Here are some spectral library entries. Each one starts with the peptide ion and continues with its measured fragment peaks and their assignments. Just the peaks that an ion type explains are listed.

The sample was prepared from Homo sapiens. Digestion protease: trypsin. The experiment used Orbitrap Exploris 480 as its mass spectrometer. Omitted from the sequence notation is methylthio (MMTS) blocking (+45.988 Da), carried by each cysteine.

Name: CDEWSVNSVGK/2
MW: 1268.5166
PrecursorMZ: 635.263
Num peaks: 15
102.055 27 E immonium
129.102 10 y1-18
147.111 8 y1
159.091 40 W immonium
204.132 33 y2
237.036 19 a2
265.035 57 b2
303.199 8 y3
366.073 7 a3
390.237 14 y4
394.074 30 b3
504.277 28 y5
690.380 100 y7
876.458 60 y8
1005.498 16 y9
Match confidence: confident